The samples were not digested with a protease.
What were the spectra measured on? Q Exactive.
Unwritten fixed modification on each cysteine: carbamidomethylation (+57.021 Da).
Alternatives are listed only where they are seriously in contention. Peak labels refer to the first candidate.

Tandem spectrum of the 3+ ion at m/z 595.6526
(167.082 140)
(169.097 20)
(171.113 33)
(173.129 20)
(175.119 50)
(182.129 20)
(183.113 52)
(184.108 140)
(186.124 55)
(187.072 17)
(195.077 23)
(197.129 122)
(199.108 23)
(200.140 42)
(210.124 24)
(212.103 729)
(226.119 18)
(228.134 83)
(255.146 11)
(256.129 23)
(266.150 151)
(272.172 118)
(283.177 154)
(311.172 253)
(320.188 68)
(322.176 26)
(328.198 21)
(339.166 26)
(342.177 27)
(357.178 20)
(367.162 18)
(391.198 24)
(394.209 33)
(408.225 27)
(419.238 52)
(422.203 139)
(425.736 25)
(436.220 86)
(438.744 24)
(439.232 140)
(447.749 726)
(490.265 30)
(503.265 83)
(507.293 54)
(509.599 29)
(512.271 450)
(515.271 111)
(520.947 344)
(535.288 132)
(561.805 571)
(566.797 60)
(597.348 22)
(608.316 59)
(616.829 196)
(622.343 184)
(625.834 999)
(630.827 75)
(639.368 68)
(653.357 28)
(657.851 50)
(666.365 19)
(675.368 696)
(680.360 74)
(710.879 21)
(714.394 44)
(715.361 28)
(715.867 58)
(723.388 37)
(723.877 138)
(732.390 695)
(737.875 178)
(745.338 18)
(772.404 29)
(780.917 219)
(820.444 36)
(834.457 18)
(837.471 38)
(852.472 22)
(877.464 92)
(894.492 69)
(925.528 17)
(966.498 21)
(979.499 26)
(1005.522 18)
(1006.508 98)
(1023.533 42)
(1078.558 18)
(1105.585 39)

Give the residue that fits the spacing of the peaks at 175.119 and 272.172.
The difference is 97.053, which corresponds to proline (P), residue mass 97.053.

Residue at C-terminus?
R (arginine).

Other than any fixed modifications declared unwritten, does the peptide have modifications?
Yes, the peptide carries cyclisation to pyroglutamate on the N-terminus.

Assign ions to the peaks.
m/z 175.119: y1
m/z 272.172: y2
m/z 639.368: y5
m/z 320.188: y5(2+)
m/z 837.471: y7
m/z 419.238: y7(2+)
m/z 894.492: y8
m/z 447.749: y8(2+)
m/z 1023.533: y9
m/z 512.271: y9(2+)
m/z 561.805: y10(2+)
m/z 625.834: y11(2+)
m/z 675.368: y12(2+)
m/z 732.390: y13(2+)
m/z 780.917: y14(2+)
m/z 520.947: y14(3+)
m/z 322.176: b3
m/z 436.220: b4
m/z 535.288: b5
m/z 255.146: y2-NH3
m/z 622.343: y5-NH3
m/z 723.388: y6-NH3
m/z 820.444: y7-NH3
m/z 877.464: y8-NH3
m/z 438.744: y8-H2O(2+)
m/z 439.232: y8-NH3(2+)
m/z 1005.522: y9-H2O
m/z 1006.508: y9-NH3
m/z 503.265: y9-H2O(2+)
m/z 1105.585: y10-NH3
m/z 616.829: y11-H2O(2+)
m/z 666.365: y12-H2O(2+)
m/z 723.877: y13-NH3(2+)
m/z 772.404: y14-NH3(2+)
m/z 197.129: a2
m/z 408.225: a4
m/z 507.293: a5
m/z 171.113: internal PT-CO
m/z 184.108: internal PN-CO
m/z 187.072: internal EG
m/z 199.108: internal PT
m/z 200.140: internal VQ-CO
m/z 212.103: internal PN
m/z 228.134: internal VQ
m/z 256.129: internal GPT
m/z 311.172: internal PNV
m/z 339.166: internal QVE-H2O
m/z 342.177: internal NVQ
m/z 357.178: internal QVE

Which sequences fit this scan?
(pyro)-QLPNVQVEGPTPNRPR
Probability: 0.99
Alternative assignments: none